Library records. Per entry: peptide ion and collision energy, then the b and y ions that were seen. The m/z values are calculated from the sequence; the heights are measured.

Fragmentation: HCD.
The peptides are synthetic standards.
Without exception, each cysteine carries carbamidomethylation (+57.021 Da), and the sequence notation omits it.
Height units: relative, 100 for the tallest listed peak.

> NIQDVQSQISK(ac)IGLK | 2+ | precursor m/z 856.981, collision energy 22
147.113 9 y1
228.134 22 b2
260.197 6 y2
317.218 62 y3
356.193 18 b3
430.302 24 y4
471.220 33 b4
570.288 48 b5
600.408 13 y5
687.440 50 y6
698.347 21 b6
727.386 3 b13^2+
743.417 100 y13^2+
783.928 2 b14^2+
785.379 10 b7
799.959 10 y14^2+
800.524 24 y7
913.437 11 b8
928.583 16 y8
1015.615 64 y9
1026.521 24 b9
1113.553 5 b10
1143.673 84 y10
1242.742 17 y11
1283.659 9 b11
1357.769 37 y12
1396.743 27 b12
1453.765 4 b13
1485.827 18 y13
1566.849 4 b14

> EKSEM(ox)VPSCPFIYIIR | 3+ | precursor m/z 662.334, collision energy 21
175.119 5 y1
401.287 9 y3
409.192 2 b7^2+
461.281 89 y7^2+
532.723 25 b9^2+
541.297 18 y8^2+
564.350 55 y4
633.339 75 y10^2+
654.784 23 b11^2+
677.434 34 y5
711.326 20 b12^2+
720.323 34 b6
792.857 2 b13^2+
824.503 11 y6
904.408 9 b8
921.556 100 y7
1064.439 30 b9
1265.671 5 y10

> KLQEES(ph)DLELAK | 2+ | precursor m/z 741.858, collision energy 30
147.113 67 y1
218.150 100 y2
242.186 23 b2
331.234 61 y3
370.245 30 b3
460.277 20 y4
499.287 12 b4
573.361 42 y5
576.745 11 b9^2+
621.268 11 y10^2+
628.330 18 b5
677.811 8 y11^2+
688.388 18 y6
855.386 18 y7
910.355 26 b7
984.429 14 y8
1023.439 29 b8
1152.482 52 b9
1265.566 21 b10
1336.603 12 b11
1354.614 27 y11

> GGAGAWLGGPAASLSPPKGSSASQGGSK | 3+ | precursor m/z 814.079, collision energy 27
186.087 2 b3
243.109 5 b4
314.146 18 b5
348.188 2 y4
500.225 16 b6
594.304 7 y13^2+
613.309 16 b7
637.820 2 y14^2+
670.331 4 b8
694.362 1 y15^2+
727.352 2 b9
737.878 3 y16^2+
773.397 3 y17^2+
857.442 14 y19^2+
865.401 2 y10
885.953 20 y20^2+
914.463 100 y21^2+
971.005 54 y22^2+
1064.045 27 y23^2+
1090.549 2 y12
1099.564 3 y24^2+
1128.074 1 y25^2+
1187.601 14 y13
1274.634 6 y14
1387.718 2 y15
1474.750 2 y16

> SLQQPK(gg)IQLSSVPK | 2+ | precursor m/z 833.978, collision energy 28
147.113 4 y1
201.123 13 b2
244.166 53 y2
329.182 28 b3
343.234 3 y3
430.266 3 y4
457.241 16 b4
517.298 8 y5
605.861 44 y10^2+
630.382 5 y6
669.891 4 y11^2+
733.920 5 y12^2+
758.441 11 y7
790.462 2 y13^2+
796.431 2 b6
871.525 10 y8
1037.574 3 b8
1113.663 5 y9
1150.658 2 b9
1210.715 100 y10
1338.774 15 y11
1423.790 8 b12
1466.833 3 y12

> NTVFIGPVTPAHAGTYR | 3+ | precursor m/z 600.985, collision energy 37
175.119 5 y1
216.098 29 b2
315.166 17 b3
338.182 1 y2
352.677 15 y6^2+
388.196 4 y7^2+
436.722 19 y8^2+
439.230 1 y3
462.235 4 b4
487.246 18 y9^2+
496.251 10 y4
567.289 20 y5
585.307 5 y11^2+
613.817 9 y12^2+
704.347 12 y6
775.385 9 y7
872.437 100 y8
973.485 30 y9
1072.553 9 y10
1169.606 6 y11
1226.628 17 y12
1339.712 1 y13

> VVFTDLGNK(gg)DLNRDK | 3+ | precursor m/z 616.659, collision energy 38
147.113 39 y1
199.144 87 b2
262.140 7 y2
418.241 17 y3
532.284 36 y4
558.791 24 y8^2+
587.302 53 y9^2+
643.844 42 y10^2+
645.368 59 y5
701.358 30 y11^2+
751.882 24 y12^2+
760.395 71 y6
825.416 33 y13^2+
1002.533 37 y7
1116.576 25 y8
1173.597 100 y9
1286.681 14 y10
1401.708 19 y11

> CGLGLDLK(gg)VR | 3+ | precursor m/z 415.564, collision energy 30
175.119 37 y1
218.059 33 b2
258.666 4 y3^2+
274.187 100 y2
315.208 13 y4^2+
331.143 35 b3
388.165 33 b4
429.264 5 y6^2+
501.249 14 b5
516.325 97 y3
616.276 24 b6
629.409 37 y4
729.360 3 b7
744.436 31 y5
857.520 5 y6
914.542 7 y7

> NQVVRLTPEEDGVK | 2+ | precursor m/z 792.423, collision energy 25
147.113 43 y1
243.109 14 b2
303.203 100 y3
418.230 29 y4
547.272 14 y5
669.836 29 b12^2+
773.368 29 y7
811.478 57 b7
1166.616 29 b10
1281.643 71 b11
1338.665 14 b12
1437.733 57 b13

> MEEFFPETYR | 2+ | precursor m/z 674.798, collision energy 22
175.119 1 y1
261.090 39 b2
333.166 5 y5^2+
338.182 3 y2
390.133 31 b3
406.701 2 y6^2+
439.230 3 y3
537.201 22 b4
544.756 3 y8^2+
568.273 2 y4
609.277 3 y9^2+
665.325 100 y5
684.270 24 b5
812.394 47 y6
959.462 34 y7
1088.505 47 y8
1217.547 6 y9

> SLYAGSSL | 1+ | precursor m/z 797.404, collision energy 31
201.123 61 b2
219.134 27 y2
306.166 8 y3
364.187 100 b3
434.225 26 y5
435.224 22 b4
492.245 8 b5
579.277 20 b6
597.288 22 y6

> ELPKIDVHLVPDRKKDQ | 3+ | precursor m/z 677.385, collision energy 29
147.076 39 y1
243.134 9 b2
262.103 96 y2
340.187 8 b3
390.198 7 y3
443.741 3 y7^2+
466.764 8 b8^2+
468.282 6 b4
518.293 1 y4
523.306 45 b9^2+
549.817 1 y9^2+
572.840 18 b10^2+
581.366 7 b5
618.346 2 y10^2+
621.366 22 b11^2+
667.881 5 y11^2+
674.394 1 y5
696.393 10 b6
725.394 3 y12^2+
781.936 8 y13^2+
795.461 11 b7
845.984 3 y14^2+
886.474 16 y7
894.510 16 y15^2+
932.520 5 b8
942.539 1 b16^2+
985.543 5 y8
1045.604 32 b9
1098.627 3 y9
1144.672 100 b10
1235.686 2 y10
1241.725 24 b11
1334.754 2 y11

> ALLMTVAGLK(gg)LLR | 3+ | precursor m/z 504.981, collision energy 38
175.119 15 y1
185.128 36 b2
288.203 11 y2
298.213 7 b3
322.216 2 y4^2+
378.758 5 y5^2+
401.287 18 y3
407.269 3 y6^2+
442.787 9 y7^2+
492.322 2 y8^2+
542.846 2 y9^2+
608.366 1 y10^2+
643.425 26 y4
756.509 12 y5
813.531 70 y6
884.568 100 y7
983.636 28 y8
1084.684 32 y9
1215.724 4 y10